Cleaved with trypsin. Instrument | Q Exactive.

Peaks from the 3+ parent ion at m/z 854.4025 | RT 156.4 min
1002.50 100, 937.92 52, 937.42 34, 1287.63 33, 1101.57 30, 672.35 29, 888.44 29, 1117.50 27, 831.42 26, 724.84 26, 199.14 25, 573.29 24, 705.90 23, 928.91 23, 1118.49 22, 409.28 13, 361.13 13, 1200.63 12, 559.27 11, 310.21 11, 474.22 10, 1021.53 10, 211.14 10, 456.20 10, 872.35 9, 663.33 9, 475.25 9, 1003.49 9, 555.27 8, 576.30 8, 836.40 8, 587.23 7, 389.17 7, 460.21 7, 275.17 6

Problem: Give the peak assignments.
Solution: 275.17 y2 +QK; 475.25 y4 +AE; 576.30 y5 +T; 663.33 y6 +S; 831.42 y8 +PA; 888.44 y9 +G; 1117.50 y11 +DN; 1287.63 y13 +GL; 199.14 b2 +VV; 559.27 b6; 672.35 b7 +I; 211.14 int(IP); 361.13 int(SSDA); 389.17 int(VSSD)

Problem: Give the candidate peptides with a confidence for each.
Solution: VVSSDAIPDGWM(+15.99)GLDNGPASTAEQK
Match probability: 99%

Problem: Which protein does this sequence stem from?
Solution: Phosphoglycerate kinase (THAPS_270304, B5YN92, Thalassiosira pseudonana), residues 324 to 348.

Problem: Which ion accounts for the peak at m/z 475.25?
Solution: That peak, m/z 475.25, is y4: the last 4 residues (AEQK), charge 1+.

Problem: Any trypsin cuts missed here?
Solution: Zero missed sites.

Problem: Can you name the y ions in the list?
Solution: y2, y4, y5, y6, y8, y9, y11 and y13.